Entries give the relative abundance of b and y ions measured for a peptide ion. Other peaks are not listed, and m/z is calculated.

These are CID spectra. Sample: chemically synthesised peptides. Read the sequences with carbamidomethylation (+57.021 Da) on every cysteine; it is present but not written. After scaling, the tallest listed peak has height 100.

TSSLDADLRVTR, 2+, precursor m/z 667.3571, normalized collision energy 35
1) 276.12 / 6 "b3"
2) 375.24 / 16 "y3"
3) 380.23 / 2 "y6++"
4) 389.20 / 4 "b4"
5) 415.75 / 90 "y7++"
6) 473.26 / 4 "y8++"
7) 504.23 / 14 "b5"
8) 529.80 / 10 "y9++"
9) 531.34 / 4 "y4"
10) 573.32 / 12 "y10++"
11) 575.27 / 6 "b6"
12) 580.30 / 4 "b11++"
13) 616.83 / 12 "y11++"
14) 644.42 / 100 "y5"
15) 690.29 / 20 "b7"
16) 759.45 / 8 "y6"
17) 830.48 / 16 "y7"
18) 945.51 / 6 "y8"
19) 959.48 / 24 "b9"
20) 1058.60 / 8 "y9"
21) 1159.60 / 18 "b11"

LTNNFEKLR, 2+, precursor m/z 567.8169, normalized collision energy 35
1) 175.12 / 8 "y1"
2) 215.14 / 8 "b2"
3) 288.20 / 15 "y2"
4) 403.73 / 4 "y6++"
5) 416.30 / 31 "y3"
6) 443.22 / 10 "b4"
7) 460.75 / 92 "y7++"
8) 480.76 / 1 "b8++"
9) 511.27 / 100 "y8++"
10) 545.34 / 43 "y4"
11) 590.29 / 5 "b5"
12) 692.41 / 31 "y5"
13) 719.34 / 4 "b6"
14) 806.45 / 24 "y6"
15) 847.43 / 3 "b7"
16) 920.49 / 41 "y7"
17) 960.51 / 12 "b8"
18) 1021.54 / 3 "y8"

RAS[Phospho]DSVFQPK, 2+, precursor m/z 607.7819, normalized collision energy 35
1) 228.15 / 15 "b2"
2) 244.17 / 73 "y2"
3) 299.11 / 1 "b5++"
4) 372.22 / 12 "y3"
5) 395.14 / 2 "b3"
6) 410.71 / 2 "y7++"
7) 422.17 / 2 "b7++"
8) 486.20 / 4 "b8++"
9) 494.21 / 6 "y8++"
10) 510.17 / 45 "b4"
11) 519.29 / 28 "y4"
12) 529.73 / 5 "y9++"
13) 534.73 / 9 "b9++"
14) 597.20 / 4 "b5"
15) 618.36 / 6 "y5"
16) 696.27 / 5 "b6"
17) 705.39 / 65 "y6"
18) 820.42 / 33 "y7"
19) 843.34 / 24 "b7"
20) 971.40 / 100 "b8"
21) 987.42 / 17 "y8"
22) 1058.46 / 3 "y9"
23) 1068.45 / 2 "b9"